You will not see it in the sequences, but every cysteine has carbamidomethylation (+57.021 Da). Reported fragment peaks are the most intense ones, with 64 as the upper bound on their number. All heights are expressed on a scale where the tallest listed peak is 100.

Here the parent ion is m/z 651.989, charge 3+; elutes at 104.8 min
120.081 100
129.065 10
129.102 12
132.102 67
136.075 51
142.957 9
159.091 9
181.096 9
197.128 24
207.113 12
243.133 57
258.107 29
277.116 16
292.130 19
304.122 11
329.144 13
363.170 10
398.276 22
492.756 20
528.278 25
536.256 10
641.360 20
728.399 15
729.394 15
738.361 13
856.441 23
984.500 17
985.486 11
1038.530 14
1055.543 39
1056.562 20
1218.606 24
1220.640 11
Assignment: KGIVDQSQQAYQEAFEI (99%)
PTMs: none | Molecular formula: C86H132N22O30 | Calculated mass: 1952.9480 Da | Share of listed intensity explained: 77% | Bonds covered: 9 of 16 | Species: Homo sapiens | Precursor neutral mass: 1952.945 Da | Cleavage: one end was not made by the enzyme
Annotation: y1 = 132.102, b4 = 398.276, b6 = 641.360, b7 = 728.399, b8 = 856.441, b9 = 984.500, b9++ = 492.756, b10 = 1055.543, b10++ = 528.278, b11 = 1218.606, b13++ = 738.361, y2-H2O = 243.133, b10-NH3 = 1038.530, int QE = 258.107, int FE = 277.116, int YQ = 292.130, int QEA = 329.144, imm F = 120.081, imm Y = 136.075

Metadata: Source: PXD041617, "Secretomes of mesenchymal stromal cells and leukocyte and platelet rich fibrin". The analysed material came from Homo sapiens. Sample conditions: material: L-PRF conditioned medium; extract: conditioned medium, 3 kDa ultrafiltration. Digest: trypsin. Instrument and fragmentation method: LTQ Orbitrap Elite, HCD.